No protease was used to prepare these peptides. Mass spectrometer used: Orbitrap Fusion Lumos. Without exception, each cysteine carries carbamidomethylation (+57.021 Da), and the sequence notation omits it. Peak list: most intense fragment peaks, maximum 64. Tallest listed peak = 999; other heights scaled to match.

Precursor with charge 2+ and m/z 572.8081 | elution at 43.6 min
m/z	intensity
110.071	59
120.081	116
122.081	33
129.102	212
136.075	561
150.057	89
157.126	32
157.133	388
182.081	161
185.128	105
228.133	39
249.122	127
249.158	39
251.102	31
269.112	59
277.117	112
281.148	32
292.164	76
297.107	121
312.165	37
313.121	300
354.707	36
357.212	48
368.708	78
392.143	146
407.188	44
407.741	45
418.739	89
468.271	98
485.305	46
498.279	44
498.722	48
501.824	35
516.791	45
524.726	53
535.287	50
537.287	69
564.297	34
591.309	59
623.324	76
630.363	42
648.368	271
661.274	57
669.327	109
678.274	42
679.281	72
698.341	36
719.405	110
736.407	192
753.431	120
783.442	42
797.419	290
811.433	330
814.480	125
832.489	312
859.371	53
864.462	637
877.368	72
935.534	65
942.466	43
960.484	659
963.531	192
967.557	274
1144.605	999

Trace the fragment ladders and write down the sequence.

Given a precursor m/z of 572.8081 and a charge of 2+, the neutral mass equals 1143.602 Da.

The y ions, taken from the C-terminus, build up from water plus a proton (19.018):
y1 150.057: +131.039 = M
y2 313.121: +163.064 = Y
y(n) 669.327: +356.206 = an unassigned stretch
y(n) 797.419: +128.092 = K
y(n) 960.484: +163.065 = Y
Last y ion to whole peptide (MH+): 184.12 = a gap that could be A + L/I

The b series goes from the N-terminus, and its starting value is a proton (1.007):
b2 185.128: +184.121 = a gap that could be A + L/I
b(n) 591.309: +406.181 = an unassigned stretch
b(n) 719.405: +128.096 = K
b(n) 832.489: +113.084 = L/I
From the last b ion to the whole peptide (MH+, less water): 294.11 = a gap that could be F + M(+15.99), or M + Y

The complement of y 669.327 lies 115.02 from b 591.309: D

These singly charged ions give only part of the sequence: <184.121>YKDKLYM. L is written for L/I.

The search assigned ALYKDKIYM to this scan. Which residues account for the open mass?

184.121 Da is AL, whose residues add up to 184.121.
Whole peptide: calculated 1143.600 Da, measured 1143.602.

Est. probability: 0.99
Assigned peaks: 150.057 [y1] | 313.121 [y2] | 669.327 [y5] | 797.419 [y6] | 960.484 [y7] | 537.287 [y8 2+] | 185.128 [b2] | 591.309 [b5] | 719.405 [b6] | 832.489 [b7] | 498.279 [b8 2+] | 942.466 [y7-H2O] | 814.480 [b7-H2O] | 407.741 [b7-H2O 2+] | 157.133 [a2] | 564.297 [precursor-NH3 2+] | 1144.605 [precursor] | 357.212 [int(DKI)] | 407.188 [int(YKD)] | 485.305 [int(KDKI)] | 535.287 [int(YKDK)] | 136.075 [immonium Y]